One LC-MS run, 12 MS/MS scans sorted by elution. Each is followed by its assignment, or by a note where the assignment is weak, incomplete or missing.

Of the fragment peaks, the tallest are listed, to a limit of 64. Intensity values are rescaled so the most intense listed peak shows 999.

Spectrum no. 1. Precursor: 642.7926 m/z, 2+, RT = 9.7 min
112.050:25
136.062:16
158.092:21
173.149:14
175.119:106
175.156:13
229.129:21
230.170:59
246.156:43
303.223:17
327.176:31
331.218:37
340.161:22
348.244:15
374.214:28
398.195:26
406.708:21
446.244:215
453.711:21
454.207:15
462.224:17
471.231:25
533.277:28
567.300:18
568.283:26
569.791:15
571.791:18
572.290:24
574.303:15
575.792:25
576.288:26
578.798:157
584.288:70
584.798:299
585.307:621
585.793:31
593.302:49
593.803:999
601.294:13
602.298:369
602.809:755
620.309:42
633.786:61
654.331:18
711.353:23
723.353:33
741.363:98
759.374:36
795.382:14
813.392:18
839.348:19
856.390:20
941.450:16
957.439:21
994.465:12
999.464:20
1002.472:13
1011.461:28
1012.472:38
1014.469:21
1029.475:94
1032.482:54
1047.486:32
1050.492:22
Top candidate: (tmt)-TDSS(ph)PNQAR
Confidence in the match: near certain
Alternatives: n/a
Error: -0.3 ppm
Taxon: Homo sapiens
Fragment matches:
- y1, 175.119
- y2, 246.156
- y3, 374.214
- y5, 585.307
- y7, 839.348
- b1, 331.218
- b2, 446.244
- b3, 533.277
- y1-NH3, 158.092
- y2-NH3, 229.129
- y4-NH3, 471.231
- y5-NH3, 568.283
- y6-H3PO4, 654.331
- y7-H3PO4, 741.363
- y8-H3PO4, 856.390
- b4-H3PO4, 602.298
- b6-H3PO4, 813.392
- b7-H3PO4, 941.450
- a1, 303.223
- parent-H3PO4(2+), 593.803
- parent-H2O(2+), 633.786
- PNQ internal, 340.161
- whole tag, 230.170

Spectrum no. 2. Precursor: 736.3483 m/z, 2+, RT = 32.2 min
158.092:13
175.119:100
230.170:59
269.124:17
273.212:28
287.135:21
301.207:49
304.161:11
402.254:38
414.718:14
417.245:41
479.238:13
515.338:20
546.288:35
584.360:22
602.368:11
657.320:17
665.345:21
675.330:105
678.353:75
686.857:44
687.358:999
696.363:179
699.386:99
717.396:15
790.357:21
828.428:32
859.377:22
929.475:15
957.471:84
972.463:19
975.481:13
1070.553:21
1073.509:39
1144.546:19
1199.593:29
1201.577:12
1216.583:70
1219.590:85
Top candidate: (tmt)-ATIS(ph)DEEIER
Confidence in the match: near certain
Alternatives: n/a
Error: +1.0 ppm
Taxon: Homo sapiens
Fragment matches:
- y1, 175.119
- y2, 304.161
- y3, 417.245
- y4, 546.288
- y5, 675.330
- y6, 790.357
- b1, 301.207
- b2, 402.254
- b3, 515.338
- y1-NH3, 158.092
- y2-NH3, 287.135
- y5-H2O, 657.320
- y7-H3PO4, 859.377
- y8-H3PO4, 972.463
- y9-H3PO4, 1073.509
- b4-H3PO4, 584.360
- b5-H3PO4, 699.386
- b6-H3PO4, 828.428
- b7-H3PO4, 957.471
- b8-H3PO4, 1070.553
- b9-H3PO4, 1199.593
- a1, 273.212
- parent-H3PO4(2+), 687.358
- whole tag, 230.170

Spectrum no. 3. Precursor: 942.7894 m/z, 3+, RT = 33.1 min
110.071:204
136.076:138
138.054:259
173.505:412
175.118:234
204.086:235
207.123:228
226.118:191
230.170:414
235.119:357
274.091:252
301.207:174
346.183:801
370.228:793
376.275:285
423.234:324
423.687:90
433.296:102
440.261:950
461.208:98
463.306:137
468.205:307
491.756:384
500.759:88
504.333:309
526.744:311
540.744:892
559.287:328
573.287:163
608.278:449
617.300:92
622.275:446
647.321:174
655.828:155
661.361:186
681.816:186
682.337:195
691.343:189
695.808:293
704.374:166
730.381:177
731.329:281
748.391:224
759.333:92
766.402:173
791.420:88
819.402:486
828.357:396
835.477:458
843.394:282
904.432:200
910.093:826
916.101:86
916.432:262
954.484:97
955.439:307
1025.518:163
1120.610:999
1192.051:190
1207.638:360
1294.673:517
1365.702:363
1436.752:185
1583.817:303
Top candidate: (tmt)-AS(ph)PGHSPHYFAASSPTSPNALPPAR
Confidence in the match: near certain
Alternatives: n/a
Error: -0.9 ppm
Taxon: Homo sapiens
Fragment matches:
- y1, 175.118
- y4, 440.261
- y8, 835.477
- y11, 1120.610
- y12, 1207.638
- y13, 1294.673
- y14, 1365.702
- y15, 1436.752
- y16, 1583.817
- b1, 301.207
- b2, 468.205
- b4, 622.275
- b5, 759.333
- b6(2+), 423.687
- b8(2+), 540.744
- b10(2+), 695.808
- b11(2+), 731.329
- y4-NH3, 423.234
- y20-H2O(2+), 1025.518
- b2-H3PO4, 370.228
- b5-H3PO4, 661.361
- b6-H3PO4, 748.391
- b6-H2O, 828.357
- b8-H3PO4(2+), 491.756
- b9-H3PO4(2+), 573.287
- b11-H3PO4(2+), 682.337
- PH-CO internal, 207.123
- PH internal, 235.119
- H immonium, 110.071
- Y immonium, 136.076
- whole tag, 230.170

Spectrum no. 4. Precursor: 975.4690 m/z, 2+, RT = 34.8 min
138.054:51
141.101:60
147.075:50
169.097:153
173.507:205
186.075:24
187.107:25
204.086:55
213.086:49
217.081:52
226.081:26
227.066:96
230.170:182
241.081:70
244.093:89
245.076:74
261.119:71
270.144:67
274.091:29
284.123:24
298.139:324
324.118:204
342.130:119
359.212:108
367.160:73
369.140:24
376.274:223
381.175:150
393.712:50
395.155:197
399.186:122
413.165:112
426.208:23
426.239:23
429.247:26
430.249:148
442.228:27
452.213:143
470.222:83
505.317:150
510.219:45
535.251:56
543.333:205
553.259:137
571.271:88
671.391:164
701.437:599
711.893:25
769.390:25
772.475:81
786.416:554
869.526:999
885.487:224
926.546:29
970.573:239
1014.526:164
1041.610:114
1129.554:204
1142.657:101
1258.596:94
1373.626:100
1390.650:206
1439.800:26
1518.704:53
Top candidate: (ac)-S(ph)ETAPAETATPAPVEK(tmt)
Confidence in the match: likely
Alternatives: (ac)-SET(ph)APAETATPAPVEK(tmt) - long shot
Taxon: Homo sapiens
Fragment matches, taking the likeliest candidate:
- y1, 376.274
- y2, 505.317
- y4, 701.437
- y5, 772.475
- y6, 869.526
- y7, 970.573
- y8, 1041.610
- y9, 1142.657
- y12, 1439.800
- b2-H3PO4, 241.081
- b3-H3PO4, 342.130
- b4-H3PO4, 413.165
- b5-H3PO4, 510.219
- TAP internal, 270.144
- PAE internal, 298.139
- ETAP internal, 399.186
- PAETA internal, 470.222
- PAETAT internal, 571.271
- whole tag, 230.170

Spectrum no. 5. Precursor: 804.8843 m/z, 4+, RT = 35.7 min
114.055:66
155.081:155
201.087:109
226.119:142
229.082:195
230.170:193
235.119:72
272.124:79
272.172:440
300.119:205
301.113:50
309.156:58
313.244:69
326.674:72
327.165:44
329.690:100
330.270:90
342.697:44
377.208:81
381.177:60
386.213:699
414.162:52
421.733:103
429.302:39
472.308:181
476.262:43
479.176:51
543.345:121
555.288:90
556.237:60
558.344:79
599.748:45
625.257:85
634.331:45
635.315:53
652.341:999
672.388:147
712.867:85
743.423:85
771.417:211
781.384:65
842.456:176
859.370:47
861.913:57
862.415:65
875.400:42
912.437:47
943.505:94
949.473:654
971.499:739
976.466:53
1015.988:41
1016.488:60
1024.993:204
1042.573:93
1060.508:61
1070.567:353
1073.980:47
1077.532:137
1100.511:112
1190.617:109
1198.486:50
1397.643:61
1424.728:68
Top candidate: (ac)-ADANK(tmt)AEVPGATGGDS(ph)PHLQPAEPPGEPR
Confidence in the match: near certain
Alternatives: n/a
Error: -0.2 ppm
Taxon: Homo sapiens
Fragment matches:
- y2, 272.172
- y5, 555.288
- y6, 652.341
- y6(2+), 326.674
- y7, 781.384
- y9, 949.473
- y10, 1077.532
- y11, 1190.617
- y13, 1424.728
- y13(2+), 712.867
- y21(2+), 1073.980
- b1, 114.055
- b2, 229.082
- b3, 300.119
- b4, 414.162
- b5, 771.417
- b5(2+), 386.213
- b6, 842.456
- b6(2+), 421.733
- b7, 971.499
- b8, 1070.567
- y6-H2O, 634.331
- y6-NH3, 635.315
- y10-NH3, 1060.508
- y17-H3PO4(2+), 861.913
- y18-H3PO4(2+), 912.437
- y20-H3PO4(2+), 976.466
- y21-H3PO4(2+), 1024.993
- b5-H2O(2+), 377.208
- a2, 201.087
- a3, 272.124
- a5, 743.423
- a7, 943.505
- a8, 1042.573
- PG internal, 155.081
- QP internal, 226.119
- PH internal, 235.119
- DAN internal, 301.113
- PGAT internal, 327.165
- EPPG internal, 381.177
- K(tmt)A internal, 429.302
- NK(tmt) internal, 472.308
- PHLQ internal, 476.262
- ANK(tmt) internal, 543.345
- K(tmt)AE internal, 558.344
- NK(tmt)AE internal, 672.388
- whole tag, 230.170
- y17-H3PO4(2+) isotope, 862.415

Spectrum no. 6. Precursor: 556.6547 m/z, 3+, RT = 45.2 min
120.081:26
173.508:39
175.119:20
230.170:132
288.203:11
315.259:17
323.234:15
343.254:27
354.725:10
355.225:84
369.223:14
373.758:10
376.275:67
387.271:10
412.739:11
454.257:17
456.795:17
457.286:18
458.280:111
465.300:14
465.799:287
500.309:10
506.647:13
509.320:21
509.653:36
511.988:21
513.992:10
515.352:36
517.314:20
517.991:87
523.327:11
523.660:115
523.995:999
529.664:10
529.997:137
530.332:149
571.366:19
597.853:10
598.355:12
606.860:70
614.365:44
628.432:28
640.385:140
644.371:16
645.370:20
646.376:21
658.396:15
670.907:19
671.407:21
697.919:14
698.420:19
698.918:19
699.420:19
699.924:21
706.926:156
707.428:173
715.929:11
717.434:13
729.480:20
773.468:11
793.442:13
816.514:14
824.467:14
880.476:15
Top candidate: (tmt)-IDIS(ph)PSTLRK(tmt)
Confidence in the match: very likely
Alternatives: (tmt)-IDISPS(ph)TLRK(tmt) - long shot
Error: -0.1 ppm
Taxon: Homo sapiens
Fragment matches, taking the likeliest candidate:
- y1, 376.275
- y3(2+), 323.234
- y4(2+), 373.758
- y6(2+), 465.799
- b1, 343.254
- b2, 458.280
- b3, 571.366
- y2-NH3, 515.352
- y3-NH3, 628.432
- y4-NH3, 729.480
- y5-NH3, 816.514
- y6-H2O(2+), 456.795
- y6-NH3(2+), 457.286
- y7-H3PO4(2+), 500.309
- y9-H3PO4(2+), 614.365
- b4-H3PO4, 640.385
- b6-H3PO4, 824.467
- b9-H3PO4(2+), 597.853
- a1, 315.259
- parent-H3PO4(3+), 523.995
- whole tag, 230.170
- b9-H3PO4(2+) isotope, 598.355

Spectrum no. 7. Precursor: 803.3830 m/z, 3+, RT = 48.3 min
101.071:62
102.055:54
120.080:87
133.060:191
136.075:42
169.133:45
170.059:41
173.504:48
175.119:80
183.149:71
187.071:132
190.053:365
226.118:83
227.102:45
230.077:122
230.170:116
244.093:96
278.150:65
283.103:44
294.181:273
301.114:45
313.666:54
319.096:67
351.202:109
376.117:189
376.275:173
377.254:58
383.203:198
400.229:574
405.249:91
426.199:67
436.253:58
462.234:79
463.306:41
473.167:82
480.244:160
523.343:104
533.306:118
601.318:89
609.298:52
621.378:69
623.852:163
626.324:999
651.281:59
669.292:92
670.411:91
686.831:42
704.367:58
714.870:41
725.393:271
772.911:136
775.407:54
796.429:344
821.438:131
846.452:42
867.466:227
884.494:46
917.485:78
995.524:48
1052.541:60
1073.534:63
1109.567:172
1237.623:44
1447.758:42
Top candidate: (ac)-M(ox)EGPLT(ph)PPPLQGGGAAAVPEPGAR
Confidence in the match: near certain
Alternatives: n/a
Error: +1.2 ppm
Fragment matches:
- y1, 175.119
- y4, 400.229
- y6, 626.324
- y6(2+), 313.666
- y7, 725.393
- y8, 796.429
- y9, 867.466
- y11, 995.524
- y12, 1052.541
- y13, 1109.567
- y14, 1237.623
- y16, 1447.758
- y17(2+), 772.911
- y18(2+), 821.438
- b1, 190.053
- b2, 319.096
- b3, 376.117
- b4, 473.167
- y4-NH3, 383.203
- y6-NH3, 609.298
- b6-H3PO4, 669.292
- b10-H3PO4, 1073.534
- EG internal, 187.071
- PGA internal, 226.118
- PE internal, 227.102
- PPPL internal, 405.249
- PPLQ internal, 436.253
- PPPLQ internal, 533.306
- Q immonium, 101.071
- E immonium, 102.055

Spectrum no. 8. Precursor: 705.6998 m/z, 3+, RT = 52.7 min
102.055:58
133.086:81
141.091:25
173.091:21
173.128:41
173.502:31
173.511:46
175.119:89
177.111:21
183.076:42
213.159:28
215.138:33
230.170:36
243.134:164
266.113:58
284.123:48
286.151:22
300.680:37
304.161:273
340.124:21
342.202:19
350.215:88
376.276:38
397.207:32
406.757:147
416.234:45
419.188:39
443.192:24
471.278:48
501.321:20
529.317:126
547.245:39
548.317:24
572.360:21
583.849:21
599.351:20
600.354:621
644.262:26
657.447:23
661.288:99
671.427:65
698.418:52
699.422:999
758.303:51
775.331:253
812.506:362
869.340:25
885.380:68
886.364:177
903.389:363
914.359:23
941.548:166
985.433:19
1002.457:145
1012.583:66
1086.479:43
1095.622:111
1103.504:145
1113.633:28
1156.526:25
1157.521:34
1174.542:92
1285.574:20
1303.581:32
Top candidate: (tmt)-GEIAVLEATVQNNQDER
Confidence in the match: near certain
Alternatives: n/a
Error: -1.5 ppm
Taxon: Homo sapiens
Fragment matches:
- y1, 175.119
- y2, 304.161
- y3, 419.188
- y4, 547.245
- y5, 661.288
- y6, 775.331
- y7, 903.389
- y8, 1002.457
- y9, 1103.504
- y10, 1174.542
- y11, 1303.581
- b2, 416.234
- b3, 529.317
- b4, 600.354
- b5, 699.422
- b6, 812.506
- b7, 941.548
- b8, 1012.583
- b9, 1113.633
- y2-H2O, 286.151
- y5-NH3, 644.262
- y6-NH3, 758.303
- y7-H2O, 885.380
- y7-NH3, 886.364
- y7-H2O(2+), 443.192
- y8-NH3, 985.433
- y9-NH3, 1086.479
- y10-H2O, 1156.526
- y10-NH3, 1157.521
- y11-H2O, 1285.574
- b9-H2O, 1095.622
- a3, 501.321
- a4, 572.360
- a5, 671.427
- AT internal, 173.091
- VL internal, 213.159
- EI-CO internal, 215.138
- EI internal, 243.134
- VLE internal, 342.202
- E immonium, 102.055
- whole tag, 230.170

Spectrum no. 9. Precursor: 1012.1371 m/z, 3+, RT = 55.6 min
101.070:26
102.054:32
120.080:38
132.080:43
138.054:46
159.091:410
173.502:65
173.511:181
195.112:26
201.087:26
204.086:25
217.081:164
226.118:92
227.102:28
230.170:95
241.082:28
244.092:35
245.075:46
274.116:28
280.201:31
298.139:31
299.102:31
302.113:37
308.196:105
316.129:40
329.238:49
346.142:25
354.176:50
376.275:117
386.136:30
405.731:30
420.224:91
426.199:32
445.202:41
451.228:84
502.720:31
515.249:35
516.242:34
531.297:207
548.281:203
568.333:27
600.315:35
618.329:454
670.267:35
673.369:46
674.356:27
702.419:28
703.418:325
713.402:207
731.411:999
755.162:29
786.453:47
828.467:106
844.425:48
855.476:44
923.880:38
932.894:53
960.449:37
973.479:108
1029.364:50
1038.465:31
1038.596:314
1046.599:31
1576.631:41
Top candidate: (tmt)-VSDSIPPLPPPQQPQAEEDEDDWES
Confidence in the match: very likely
Alternatives: n/a
Error: -1.2 ppm
Fragment matches:
- b1, 329.238
- b3, 531.297
- b4, 618.329
- b5, 731.411
- b6, 828.467
- b8, 1038.596
- y2-H2O, 217.081
- b4-H2O, 600.315
- b5-H2O, 713.402
- a5, 703.418
- PP internal, 195.112
- AE internal, 201.087
- PQ internal, 226.118
- ED internal, 245.075
- DW-CO internal, 274.116
- DW internal, 302.113
- IPP internal, 308.196
- WE internal, 316.129
- PQQ internal, 354.176
- PPPQ internal, 420.224
- PQAE internal, 426.199
- PPQQ internal, 451.228
- PPPQQ internal, 548.281
- PQAEED internal, 670.267
- Q immonium, 101.070
- E immonium, 102.054
- W immonium, 159.091
- whole tag, 230.170

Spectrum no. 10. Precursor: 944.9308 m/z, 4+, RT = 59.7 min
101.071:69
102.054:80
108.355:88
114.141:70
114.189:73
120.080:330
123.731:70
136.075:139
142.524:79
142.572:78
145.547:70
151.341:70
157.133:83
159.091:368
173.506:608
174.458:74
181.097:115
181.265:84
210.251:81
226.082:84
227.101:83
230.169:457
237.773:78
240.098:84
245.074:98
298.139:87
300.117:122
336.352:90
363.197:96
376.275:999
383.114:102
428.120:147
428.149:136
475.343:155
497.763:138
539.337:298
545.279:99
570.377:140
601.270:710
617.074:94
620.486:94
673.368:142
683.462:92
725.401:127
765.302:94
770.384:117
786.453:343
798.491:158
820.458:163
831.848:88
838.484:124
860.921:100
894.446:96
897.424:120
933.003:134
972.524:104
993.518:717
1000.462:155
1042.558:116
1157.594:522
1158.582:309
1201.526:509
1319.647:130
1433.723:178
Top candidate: (tmt)-LGLGIDEDDPTADDTSAAVTEEMPPLEGDDDTSR
Confidence in the match: toss-up
Alternatives: n/a
Fragment matches:
- y3, 363.197
- y7, 765.302
- y11, 1201.526
- y11(2+), 601.270
- b4, 570.377
- b5, 683.462
- b6, 798.491
- b8, 1042.558
- b9, 1157.594
- E immonium, 102.054
- whole tag, 230.169

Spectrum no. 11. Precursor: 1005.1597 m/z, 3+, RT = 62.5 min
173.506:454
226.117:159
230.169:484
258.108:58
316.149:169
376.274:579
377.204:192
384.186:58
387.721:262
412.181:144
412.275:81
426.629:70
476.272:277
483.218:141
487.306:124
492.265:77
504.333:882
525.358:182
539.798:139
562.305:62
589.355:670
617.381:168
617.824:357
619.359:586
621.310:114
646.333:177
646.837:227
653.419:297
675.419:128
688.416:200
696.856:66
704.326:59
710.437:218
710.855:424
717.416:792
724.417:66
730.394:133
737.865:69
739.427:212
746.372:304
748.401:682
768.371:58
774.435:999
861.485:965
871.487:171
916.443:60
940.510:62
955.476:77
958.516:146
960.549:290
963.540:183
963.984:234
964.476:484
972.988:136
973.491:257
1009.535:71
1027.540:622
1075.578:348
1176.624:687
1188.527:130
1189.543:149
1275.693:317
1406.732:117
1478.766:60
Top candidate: (tmt)-M(ox)VIQGPSS(ph)PQGEAMVTDVLEDQK(tmt)
Confidence in the match: near certain
Alternatives: n/a
Error: -0.6 ppm
Taxon: Homo sapiens
Fragment matches:
- y1, 376.274
- y2, 504.333
- y3, 619.359
- y4, 748.401
- y5, 861.485
- y6, 960.549
- y7, 1075.578
- y8, 1176.624
- y9, 1275.693
- y10, 1406.732
- b1, 377.204
- b2, 476.272
- b3, 589.355
- b4, 717.416
- b5, 774.435
- b6, 871.487
- b7, 958.516
- y2-NH3, 487.306
- y4-H2O, 730.394
- b2-CH4SO, 412.275
- b3-CH4SO, 525.358
- b4-CH4SO, 653.419
- b5-CH4SO, 710.437
- b7-H2O, 940.510
- b8-H3PO4, 1027.540
- PQ internal, 226.117
- GEA internal, 258.108
- VTD internal, 316.149
- PQGE internal, 412.181
- PQGEA internal, 483.218
- whole tag, 230.169

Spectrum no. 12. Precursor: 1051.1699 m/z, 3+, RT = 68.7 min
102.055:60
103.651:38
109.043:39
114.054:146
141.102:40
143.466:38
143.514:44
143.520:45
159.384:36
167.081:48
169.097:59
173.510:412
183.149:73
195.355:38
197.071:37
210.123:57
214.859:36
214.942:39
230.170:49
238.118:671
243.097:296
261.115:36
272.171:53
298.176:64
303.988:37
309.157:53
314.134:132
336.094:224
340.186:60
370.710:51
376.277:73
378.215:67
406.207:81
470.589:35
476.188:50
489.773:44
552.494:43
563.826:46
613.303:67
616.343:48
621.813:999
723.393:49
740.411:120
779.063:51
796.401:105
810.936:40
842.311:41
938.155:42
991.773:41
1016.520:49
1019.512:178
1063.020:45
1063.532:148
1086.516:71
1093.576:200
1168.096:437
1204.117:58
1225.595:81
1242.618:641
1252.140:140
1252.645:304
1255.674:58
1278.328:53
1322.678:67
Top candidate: (ac)-AEAPAS(ph)PAPLSPLEVELDPEFEPQSRPR
Confidence in the match: very likely
Alternatives: n/a
Error: -1.0 ppm
Fragment matches:
- y2, 272.171
- y6, 740.411
- y6(2+), 370.710
- y8, 1016.520
- y10, 1242.618
- y10(2+), 621.813
- y17(2+), 1019.512
- y18(2+), 1063.020
- y20(2+), 1168.096
- y22(2+), 1252.140
- b1, 114.054
- b2, 243.097
- b3, 314.134
- y6-NH3, 723.393
- y10-NH3, 1225.595
- y10-NH3(2+), 613.303
- AP-CO internal, 141.102
- AP internal, 169.097
- PLS internal, 298.176
- PAS(ph) internal, 336.094
- PLE internal, 340.186
- E immonium, 102.055
- y22(2+) isotope, 1252.645

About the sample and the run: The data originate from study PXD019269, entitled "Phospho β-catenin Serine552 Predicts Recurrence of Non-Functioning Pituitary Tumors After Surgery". The sample was obtained from Homo sapiens. Recorded for this sample: material: pituitary tumour tissue; clinical group: non-functioning pituitary tumour; extract: TiO2 phosphopeptide enrichment; tmt channels: non-invasive/non-recurrent (126), invasive (127, 129), recurrent (130); fraction: bRPLC fraction 12. The proteins were cleaved with trypsin. Setup: LTQ Orbitrap, HCD.